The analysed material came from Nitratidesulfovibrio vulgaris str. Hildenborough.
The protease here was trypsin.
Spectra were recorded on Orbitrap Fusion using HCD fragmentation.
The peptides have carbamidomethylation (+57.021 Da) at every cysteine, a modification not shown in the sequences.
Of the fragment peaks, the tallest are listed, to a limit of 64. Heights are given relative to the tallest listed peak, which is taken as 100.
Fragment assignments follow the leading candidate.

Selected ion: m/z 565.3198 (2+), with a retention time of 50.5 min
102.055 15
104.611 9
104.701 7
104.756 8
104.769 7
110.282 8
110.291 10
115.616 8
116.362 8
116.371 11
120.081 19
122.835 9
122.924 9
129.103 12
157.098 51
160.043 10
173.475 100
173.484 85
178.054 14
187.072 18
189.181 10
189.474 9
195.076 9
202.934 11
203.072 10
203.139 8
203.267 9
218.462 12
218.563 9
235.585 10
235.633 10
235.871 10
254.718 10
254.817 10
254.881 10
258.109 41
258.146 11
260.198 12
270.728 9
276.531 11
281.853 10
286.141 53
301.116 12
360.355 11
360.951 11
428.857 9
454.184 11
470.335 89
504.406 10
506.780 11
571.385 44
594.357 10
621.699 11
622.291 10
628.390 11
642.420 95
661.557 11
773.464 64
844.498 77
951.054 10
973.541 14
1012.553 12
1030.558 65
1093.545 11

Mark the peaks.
[(260.198, "y2+ +IK"), (470.335, "y4+ +PL"), (571.385, "y5+ +T"), (642.420, "y6+ +A"), (773.464, "y7+ +M"), (844.498, "y8+ +A"), (973.541, "y9+ +E"), (1030.558, "y10+ +G"), (157.098, "b2+ +VG"), (286.141, "b3+ +E"), (1012.553, "y10-H2O+"), (506.780, "y10-H2O++"), (129.103, "a2+"), (258.146, "a3+"), (187.072, "internal GE"), (258.109, "internal GEA"), (102.055, "imm(E)")]

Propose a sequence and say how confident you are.
VGEAMATPLIK
Match probability: 99%

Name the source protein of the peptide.
Iron-sulfur cluster-binding/ATPase domain protein (DVU_2104, Q72A93), residues 151 to 161.

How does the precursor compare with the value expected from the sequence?
The expected m/z is 565.3179, making the error +3.3 ppm.

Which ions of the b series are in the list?
b2 and b3.